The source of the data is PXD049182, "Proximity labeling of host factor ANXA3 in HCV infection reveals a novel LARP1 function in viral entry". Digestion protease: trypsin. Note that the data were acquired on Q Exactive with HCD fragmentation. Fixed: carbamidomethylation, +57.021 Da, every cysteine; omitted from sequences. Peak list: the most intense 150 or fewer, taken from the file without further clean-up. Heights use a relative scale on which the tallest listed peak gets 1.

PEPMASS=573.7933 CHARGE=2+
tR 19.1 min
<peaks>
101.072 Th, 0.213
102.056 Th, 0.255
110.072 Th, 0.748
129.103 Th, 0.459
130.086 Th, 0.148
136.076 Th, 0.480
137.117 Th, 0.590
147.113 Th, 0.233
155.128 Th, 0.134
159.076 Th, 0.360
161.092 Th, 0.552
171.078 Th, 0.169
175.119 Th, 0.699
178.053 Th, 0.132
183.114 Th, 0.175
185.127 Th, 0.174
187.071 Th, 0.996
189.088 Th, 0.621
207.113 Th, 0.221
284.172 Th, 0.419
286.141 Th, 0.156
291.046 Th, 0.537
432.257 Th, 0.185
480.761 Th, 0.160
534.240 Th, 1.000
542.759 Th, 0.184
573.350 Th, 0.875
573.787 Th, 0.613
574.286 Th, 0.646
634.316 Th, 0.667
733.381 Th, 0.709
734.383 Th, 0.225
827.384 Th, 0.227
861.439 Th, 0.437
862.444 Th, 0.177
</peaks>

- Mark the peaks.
  175.119 = y1 +R | 432.257 = y3 +KE | 634.316 = y5 +SD | 733.381 = y6 +V | 861.439 = y7 +Q | 480.761 = y8^2+ +V | 187.071 = b2 +GE | 286.141 = b3 +V | 159.076 = a2 | 573.787 = precursor^2+ | 101.072 = Imm-Q | 102.056 = Imm-E | 574.286 = precursor^2+ iso1 | 734.383 = y6 iso1 | 862.444 = y7 iso1

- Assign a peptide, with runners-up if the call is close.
  GEVQVSDKER
Probability: 99%

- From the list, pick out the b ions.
  b2 and b3.

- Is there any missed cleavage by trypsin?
  1, C-terminal to K8.

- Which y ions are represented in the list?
  y1, y3, y5, y6, y7 and y8.

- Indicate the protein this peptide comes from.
  Ribosome maturation protein SBDS (SBDS, Q9Y3A5, Homo sapiens), residues 91 to 100.